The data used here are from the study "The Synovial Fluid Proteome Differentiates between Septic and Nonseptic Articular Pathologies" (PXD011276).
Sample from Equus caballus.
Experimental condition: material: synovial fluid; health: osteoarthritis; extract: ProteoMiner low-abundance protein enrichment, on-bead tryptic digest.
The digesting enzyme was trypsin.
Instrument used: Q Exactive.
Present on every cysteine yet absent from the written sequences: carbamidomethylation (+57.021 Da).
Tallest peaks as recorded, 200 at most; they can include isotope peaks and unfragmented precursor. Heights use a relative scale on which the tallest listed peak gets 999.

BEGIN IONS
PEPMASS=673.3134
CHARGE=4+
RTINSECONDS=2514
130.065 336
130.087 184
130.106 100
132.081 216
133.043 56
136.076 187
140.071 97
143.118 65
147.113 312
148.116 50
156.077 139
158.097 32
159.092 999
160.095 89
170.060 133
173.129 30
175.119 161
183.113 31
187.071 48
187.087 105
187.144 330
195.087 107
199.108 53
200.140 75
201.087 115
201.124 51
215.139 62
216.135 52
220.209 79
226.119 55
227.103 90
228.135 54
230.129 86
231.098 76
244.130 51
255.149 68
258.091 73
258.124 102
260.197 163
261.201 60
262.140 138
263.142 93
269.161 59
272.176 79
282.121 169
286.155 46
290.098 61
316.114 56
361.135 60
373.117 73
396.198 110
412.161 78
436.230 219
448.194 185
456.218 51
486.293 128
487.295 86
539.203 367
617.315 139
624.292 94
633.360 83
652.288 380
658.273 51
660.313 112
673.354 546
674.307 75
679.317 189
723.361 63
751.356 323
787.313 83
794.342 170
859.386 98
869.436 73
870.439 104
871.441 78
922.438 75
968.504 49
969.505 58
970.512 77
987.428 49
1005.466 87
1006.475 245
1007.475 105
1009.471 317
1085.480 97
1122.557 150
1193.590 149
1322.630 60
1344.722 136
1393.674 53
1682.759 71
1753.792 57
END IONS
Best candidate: HGSPCLVWASSDAEALSKDQDFNR, probability 99%
Mods: only the fixed ones | Calculated monoisotopic mass: 2689.2191 Da | Precursor error: +2.0 ppm | Share of listed intensity explained: 44% | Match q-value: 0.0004 | Protein match: Prothrombin (F2, F7BFJ1) | Protein's organism: Equus caballus | Measured neutral mass: 2689.224 Da | Cleavage: one end was not made by the enzyme | Residues the ladder does not order: H1-G2, P4-C5, S10-D12, Q20-D21, F22-N23
Peaks accounted for: 133.04 = immonium C(cam); 159.09 = immonium W; 160.10 = immonium W 13C; 173.13 = internal LS-CO; 175.12 = y1; 183.11 = internal LS-H2O; 187.07 = internal DA; 195.09 = b2; 201.09 = internal AE; 201.12 = internal LS; 216.14 = internal SK; 230.13 = internal WA-CO; 244.13 = internal KD; 258.09 = internal PC; 258.12 = internal WA; 282.12 = b3; 286.16 = internal VW; 290.10 = internal SSD; 316.11 = internal DAE; 361.14 = internal ASSD; 436.23 = y3; 539.20 = b5; 624.29 = a6; 652.29 = b6; 679.32 = y5; 723.36 = a7; 751.36 = b7; 794.34 = y6; 922.44 = y7; 1009.47 = y8; 1122.56 = y9; 1193.59 = y10; 1322.63 = y11; 1393.67 = y12; 1682.76 = y15; 1753.79 = y16